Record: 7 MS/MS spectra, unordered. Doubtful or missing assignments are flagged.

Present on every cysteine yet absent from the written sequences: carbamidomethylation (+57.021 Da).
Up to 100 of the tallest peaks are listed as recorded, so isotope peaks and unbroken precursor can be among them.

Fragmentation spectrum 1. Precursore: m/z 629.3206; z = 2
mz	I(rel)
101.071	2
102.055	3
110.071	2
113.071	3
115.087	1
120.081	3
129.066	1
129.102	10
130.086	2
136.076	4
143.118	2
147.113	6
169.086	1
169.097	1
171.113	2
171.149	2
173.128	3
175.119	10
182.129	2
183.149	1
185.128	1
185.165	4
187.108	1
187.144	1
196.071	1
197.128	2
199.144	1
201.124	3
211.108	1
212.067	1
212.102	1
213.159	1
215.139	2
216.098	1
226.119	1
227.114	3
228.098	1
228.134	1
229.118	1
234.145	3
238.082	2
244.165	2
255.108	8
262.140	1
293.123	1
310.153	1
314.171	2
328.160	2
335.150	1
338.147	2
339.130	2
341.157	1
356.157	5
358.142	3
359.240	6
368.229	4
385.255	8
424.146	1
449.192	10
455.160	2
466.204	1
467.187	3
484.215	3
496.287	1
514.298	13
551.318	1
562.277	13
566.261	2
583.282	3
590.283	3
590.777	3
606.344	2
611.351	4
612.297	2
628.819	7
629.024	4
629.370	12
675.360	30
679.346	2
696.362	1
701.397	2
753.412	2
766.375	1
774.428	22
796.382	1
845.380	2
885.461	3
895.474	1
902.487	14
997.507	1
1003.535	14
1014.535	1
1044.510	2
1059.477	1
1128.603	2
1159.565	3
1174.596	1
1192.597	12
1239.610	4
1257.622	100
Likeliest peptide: (+26.02)-NNTQVLINCR (very likely, 85%); else other (long shot, 15%)
PTMs: an acetaldehyde adduct on the N-terminus
Theoretical neutral mass: 1256.6296 Da
Explained intensity: 35%
Interpreted peaks: 675.360 is y5, 774.428 is y6, 1003.535 is y8, 902.487 is y7, 562.277 is y4, 449.192 is y3, 175.119 is y1, 255.108 is b2, 356.157 is b3, 467.187 is b4-NH3, 484.215 is b4, 227.114 is a2, 583.282 is b5, 885.461 is y7-NH3, 113.071 is a1, 338.147 is b3-H2O, 328.160 is a3, 566.261 is b5-NH3, 101.071 is imm(Q), 339.130 is b3-NH3, 238.082 is b2-NH3, 679.346 is b6-NH3, 335.150 is y2, 696.362 is b6, 466.204 is b4-H2O

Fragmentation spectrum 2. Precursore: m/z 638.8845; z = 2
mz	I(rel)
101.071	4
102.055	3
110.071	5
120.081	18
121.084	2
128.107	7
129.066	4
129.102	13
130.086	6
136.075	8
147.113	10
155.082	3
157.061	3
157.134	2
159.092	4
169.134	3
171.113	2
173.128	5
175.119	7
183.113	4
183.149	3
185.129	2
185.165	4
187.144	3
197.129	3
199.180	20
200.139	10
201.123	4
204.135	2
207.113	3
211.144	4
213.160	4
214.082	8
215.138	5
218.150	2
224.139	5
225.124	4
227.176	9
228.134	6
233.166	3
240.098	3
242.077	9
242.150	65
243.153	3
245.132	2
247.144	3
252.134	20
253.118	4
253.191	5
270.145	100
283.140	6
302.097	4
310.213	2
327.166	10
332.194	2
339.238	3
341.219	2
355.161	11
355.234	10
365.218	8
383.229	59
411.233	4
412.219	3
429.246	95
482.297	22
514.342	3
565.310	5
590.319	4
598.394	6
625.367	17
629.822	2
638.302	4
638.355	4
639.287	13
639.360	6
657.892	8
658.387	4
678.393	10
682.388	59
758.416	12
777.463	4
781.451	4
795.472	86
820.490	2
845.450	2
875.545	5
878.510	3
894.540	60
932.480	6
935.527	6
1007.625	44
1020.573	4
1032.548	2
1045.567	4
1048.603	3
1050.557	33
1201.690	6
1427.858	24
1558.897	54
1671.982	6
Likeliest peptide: (+42.01)-NILVIGPVPGQK (likely, 80%); else other (long shot, 20%)
Interpreted peaks: 270.145 is b2, 429.246 is y4, 795.472 is y8, 242.150 is a2, 894.540 is y9, 383.229 is b3, 682.388 is y7, 1007.625 is y10, 482.297 is b4, 199.180 is int. IL-CO, 252.134 is b2-H2O, 625.367 is y6, 129.102 is y1-H2O, 355.234 is a3, 147.113 is y1, 227.176 is int. IL, 365.218 is b3-H2O, 283.140 is int. PGQ, 130.086 is y1-NH3, 185.165 is int. LV-CO, 129.066 is a1, 253.118 is b2-NH3, 213.160 is int. LV, 411.233 is y4-H2O, 101.071 is imm(Q), 243.153 is a2 iso1, 169.134 is int. PV-CO, 197.129 is int. PV, 155.082 is int. GP, 157.061 is b1, 412.219 is y4-NH3, 332.194 is y3, 171.113 is int. IG

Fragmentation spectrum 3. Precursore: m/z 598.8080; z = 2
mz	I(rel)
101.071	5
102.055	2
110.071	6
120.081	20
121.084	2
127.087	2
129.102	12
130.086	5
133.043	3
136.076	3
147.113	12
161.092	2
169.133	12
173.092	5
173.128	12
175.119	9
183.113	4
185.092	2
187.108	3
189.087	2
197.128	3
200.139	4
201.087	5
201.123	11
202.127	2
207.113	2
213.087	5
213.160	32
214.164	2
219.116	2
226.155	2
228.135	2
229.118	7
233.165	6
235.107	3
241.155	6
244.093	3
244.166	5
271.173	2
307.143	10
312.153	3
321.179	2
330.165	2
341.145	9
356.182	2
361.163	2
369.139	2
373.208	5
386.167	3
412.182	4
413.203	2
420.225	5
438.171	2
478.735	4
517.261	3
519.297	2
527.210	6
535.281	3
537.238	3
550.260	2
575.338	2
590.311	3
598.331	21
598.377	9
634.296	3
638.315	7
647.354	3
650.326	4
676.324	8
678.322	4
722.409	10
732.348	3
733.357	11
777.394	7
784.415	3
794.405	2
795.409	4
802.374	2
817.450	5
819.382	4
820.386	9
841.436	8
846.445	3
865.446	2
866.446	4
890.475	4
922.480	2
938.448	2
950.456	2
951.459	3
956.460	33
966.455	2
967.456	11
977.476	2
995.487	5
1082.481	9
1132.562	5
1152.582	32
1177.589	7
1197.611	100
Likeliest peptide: (+26.02)-TIDGHQVLCK (likely, 80%); else other (long shot, 20%)
Interpreted peaks: 956.460 is y8, 213.160 is a2, 129.102 is y1-H2O, 147.113 is y1, 307.143 is y2, 841.436 is y7, 777.394 is b7, 241.155 is b2, 110.071 is imm(H), 420.225 is y3, 130.086 is y1-NH3, 101.071 is imm(Q), 650.326 is a6, 678.322 is b6, 478.735 is y8++, 890.475 is b8, 647.354 is y5, 133.043 is imm(C(cam)), 784.415 is y6, 535.281 is y9++, 519.297 is y4, 356.182 is b3, 438.171 is int. DGHQ, 938.448 is y8-H2O, 550.260 is b5, 214.164 is a2 iso1, 413.203 is b4

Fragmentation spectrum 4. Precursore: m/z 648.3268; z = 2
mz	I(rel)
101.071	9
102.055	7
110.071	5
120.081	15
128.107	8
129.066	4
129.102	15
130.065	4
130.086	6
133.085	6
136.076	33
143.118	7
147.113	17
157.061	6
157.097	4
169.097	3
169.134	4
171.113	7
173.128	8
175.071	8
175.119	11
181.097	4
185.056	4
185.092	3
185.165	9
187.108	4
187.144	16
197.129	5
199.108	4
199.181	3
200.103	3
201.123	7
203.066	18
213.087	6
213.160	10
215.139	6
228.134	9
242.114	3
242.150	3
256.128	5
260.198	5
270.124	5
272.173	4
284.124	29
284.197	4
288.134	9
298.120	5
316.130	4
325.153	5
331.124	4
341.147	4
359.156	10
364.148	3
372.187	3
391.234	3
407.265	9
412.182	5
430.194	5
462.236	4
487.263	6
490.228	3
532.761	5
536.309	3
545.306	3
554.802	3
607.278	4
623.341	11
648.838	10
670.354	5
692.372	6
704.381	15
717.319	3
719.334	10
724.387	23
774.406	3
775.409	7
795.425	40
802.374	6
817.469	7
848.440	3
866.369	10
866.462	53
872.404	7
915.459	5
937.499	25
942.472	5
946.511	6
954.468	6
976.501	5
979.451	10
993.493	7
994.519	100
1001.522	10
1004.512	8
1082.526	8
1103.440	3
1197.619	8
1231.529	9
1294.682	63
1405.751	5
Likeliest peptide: no peptide assigned

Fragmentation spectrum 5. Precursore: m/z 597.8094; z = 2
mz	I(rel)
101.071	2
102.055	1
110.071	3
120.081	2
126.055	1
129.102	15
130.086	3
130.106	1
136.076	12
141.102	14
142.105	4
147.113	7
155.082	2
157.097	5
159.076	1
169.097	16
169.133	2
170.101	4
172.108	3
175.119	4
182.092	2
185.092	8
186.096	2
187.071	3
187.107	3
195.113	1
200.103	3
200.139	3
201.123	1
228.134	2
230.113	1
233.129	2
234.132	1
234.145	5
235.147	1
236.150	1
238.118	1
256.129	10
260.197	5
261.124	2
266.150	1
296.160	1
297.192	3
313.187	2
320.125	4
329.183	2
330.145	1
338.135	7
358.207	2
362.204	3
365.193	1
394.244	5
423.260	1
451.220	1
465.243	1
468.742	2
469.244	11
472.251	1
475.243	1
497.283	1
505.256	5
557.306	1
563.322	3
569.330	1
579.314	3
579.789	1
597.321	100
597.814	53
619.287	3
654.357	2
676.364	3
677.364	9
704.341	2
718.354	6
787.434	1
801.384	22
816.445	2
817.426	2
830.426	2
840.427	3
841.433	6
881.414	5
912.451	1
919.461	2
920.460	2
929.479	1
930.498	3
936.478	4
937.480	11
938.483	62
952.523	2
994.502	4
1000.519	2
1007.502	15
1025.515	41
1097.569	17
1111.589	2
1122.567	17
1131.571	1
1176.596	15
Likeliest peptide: QALYVM(+15.99)NPNK as its M+1 isotope (very likely, 90%)
PTMs: oxidation on M6
Elemental formula: C52H84N14O16S
Theoretical neutral mass: 1192.5910 Da
Explained intensity: 13%
Interpreted peaks: 129.102 is y1-H2O, 136.076 is imm(Y), 147.113 is y1, 718.354 is y6, 881.414 is y7, 994.502 is y8, 619.287 is y5, 172.108 is a2, 130.086 is y1-NH3, 200.103 is b2, 930.498 is y8-CH4SO, 101.071 is a1, 182.092 is b2-H2O, 358.207 is y3, 704.341 is b6-H2O, 313.187 is b3, 654.357 is y6-CH4SO, 472.251 is y4, 130.106 is y1-H2O iso1, 557.306 is b5-H2O, 296.160 is b3-NH3

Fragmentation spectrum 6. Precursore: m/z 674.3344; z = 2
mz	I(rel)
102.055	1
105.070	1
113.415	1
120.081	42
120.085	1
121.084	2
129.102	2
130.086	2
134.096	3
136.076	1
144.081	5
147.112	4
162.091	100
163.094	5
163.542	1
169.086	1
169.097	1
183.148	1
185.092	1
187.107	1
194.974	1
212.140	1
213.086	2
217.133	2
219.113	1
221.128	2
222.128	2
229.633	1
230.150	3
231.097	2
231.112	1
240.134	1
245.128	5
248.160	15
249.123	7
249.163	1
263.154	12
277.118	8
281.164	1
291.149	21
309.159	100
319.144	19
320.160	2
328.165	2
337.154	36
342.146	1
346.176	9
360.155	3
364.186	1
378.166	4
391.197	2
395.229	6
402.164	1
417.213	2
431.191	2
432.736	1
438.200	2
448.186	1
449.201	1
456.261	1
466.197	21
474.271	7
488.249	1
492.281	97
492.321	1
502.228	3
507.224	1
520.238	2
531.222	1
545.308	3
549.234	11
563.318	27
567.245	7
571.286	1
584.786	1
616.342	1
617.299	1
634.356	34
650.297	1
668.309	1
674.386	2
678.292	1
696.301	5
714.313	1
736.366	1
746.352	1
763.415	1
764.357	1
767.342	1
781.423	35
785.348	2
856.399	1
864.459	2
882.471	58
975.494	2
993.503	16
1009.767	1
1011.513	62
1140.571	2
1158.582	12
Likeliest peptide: (+42.01)-FFETFAAPFTK (very likely, 85%); else other (long shot, 15%)
PTMs: acetylation on the N-terminus
Elemental formula: C68H90N12O17
Theoretical neutral mass: 1346.6547 Da
Explained intensity: 92%
Interpreted peaks: 162.091 is a1, 309.159 is a2, 492.281 is y4, 1011.513 is y9, 882.471 is y8, 120.081 is imm(F), 337.154 is b2, 781.423 is y7, 634.356 is y6, 563.318 is y5, 466.197 is b3, 319.144 is b2-H2O, 993.503 is y9-H2O, 248.160 is y2, 1158.582 is y10, 549.234 is b4-H2O, 346.176 is int. PFT, 277.118 is int. FE, 567.245 is b4, 249.123 is int. TF, 474.271 is y4-H2O, 395.229 is y3, 163.094 is a1 iso1, 245.128 is int. PF, 696.301 is b5-H2O, 147.112 is y1, 378.166 is int. FET, 230.150 is y2-H2O, 360.155 is int. FET-H2O, 545.308 is y5-H2O, 864.459 is y8-H2O, 221.128 is int. TF-CO, 213.086 is int. ET-H2O, 438.200 is a3, 320.160 is int. TFA, 328.165 is int. PFT-H2O, 129.102 is y1-H2O, 1140.571 is y10-H2O, 417.213 is int. APFT, 217.133 is int. PF-CO, 130.086 is y1-NH3, 231.097 is int. ET, 785.348 is b6, 391.197 is int. TFAA, 121.084 is imm(F) iso1, 448.186 is b3-H2O, 449.201 is int. ETFA, 169.097 is int. AP, 714.313 is b5, 102.055 is imm(E), 767.342 is b6-H2O, 231.112 is int. TF-H2O, 219.113 is int. FA, 249.163 is y2 iso1, 240.134 is int. AAP, 763.415 is y7-H2O, 432.736 is y8-H2O++, 571.286 is y10-NH3++, 616.342 is y6-H2O

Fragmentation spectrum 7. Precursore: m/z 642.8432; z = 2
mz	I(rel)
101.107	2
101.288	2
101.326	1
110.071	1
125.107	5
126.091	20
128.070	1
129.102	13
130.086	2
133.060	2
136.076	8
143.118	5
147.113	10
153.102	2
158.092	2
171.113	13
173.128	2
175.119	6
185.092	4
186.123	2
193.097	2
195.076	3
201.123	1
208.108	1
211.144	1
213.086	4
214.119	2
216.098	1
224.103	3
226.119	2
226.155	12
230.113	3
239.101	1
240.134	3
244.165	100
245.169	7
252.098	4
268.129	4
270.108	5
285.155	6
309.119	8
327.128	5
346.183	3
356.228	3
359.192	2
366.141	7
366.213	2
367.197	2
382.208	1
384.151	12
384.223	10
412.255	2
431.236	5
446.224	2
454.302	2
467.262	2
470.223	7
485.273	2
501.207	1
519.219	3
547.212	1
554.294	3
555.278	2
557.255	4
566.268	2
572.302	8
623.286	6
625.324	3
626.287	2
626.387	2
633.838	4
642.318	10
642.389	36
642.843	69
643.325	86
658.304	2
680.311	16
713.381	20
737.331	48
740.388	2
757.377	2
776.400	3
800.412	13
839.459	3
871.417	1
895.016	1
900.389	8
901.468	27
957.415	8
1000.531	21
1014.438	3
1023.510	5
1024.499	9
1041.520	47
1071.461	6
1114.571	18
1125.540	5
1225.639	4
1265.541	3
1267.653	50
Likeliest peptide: (+42.01)-KNVTSPAVSDPK (very likely, 90%)
PTMs: acetylation on the N-terminus
Elemental formula: C55H93N15O20
Theoretical neutral mass: 1283.6721 Da
Explained intensity: 52%
Interpreted peaks: 244.165 is y2, 642.843 is prec++, 1041.520 is b10, 901.468 is y9, 1000.531 is y10, 713.381 is y7, 1114.571 is y11, 800.412 is y8, 129.102 is y1-H2O, 171.113 is b1, 226.155 is y2-H2O, 147.113 is y1, 384.223 is b3, 1024.499 is b10-NH3, 572.302 is b5, 470.223 is int. PAVSD, 245.169 is y2 iso1, 285.155 is b2, 143.118 is a1, 1023.510 is b10-H2O, 185.092 is int. SP, 268.129 is b2-NH3, 633.838 is prec-H2O++, 213.086 is int. DP, 554.294 is b5-H2O, 839.459 is b8, 356.228 is a3, 485.273 is b4, 446.224 is y4, 214.119 is int. NV, 130.086 is y1-NH3, 186.123 is int. NV-CO, 467.262 is b4-H2O, 366.213 is b3-H2O, 740.388 is b7, 173.128 is int. VT-CO, 101.107 is imm(K), 359.192 is y3, 555.278 is b5-NH3, 367.197 is b3-NH3, 201.123 is int. VT

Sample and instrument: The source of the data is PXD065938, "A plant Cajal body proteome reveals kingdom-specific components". Biological source: Nicotiana benthamiana. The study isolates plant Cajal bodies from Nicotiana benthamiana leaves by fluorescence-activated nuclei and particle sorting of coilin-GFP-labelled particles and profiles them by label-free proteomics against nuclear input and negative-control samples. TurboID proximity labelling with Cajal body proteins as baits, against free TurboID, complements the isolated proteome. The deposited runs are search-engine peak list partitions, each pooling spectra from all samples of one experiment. The enzyme used for digestion was trypsin. Fragment peaks have been charge-reduced to 1+ wherever their charge could be determined.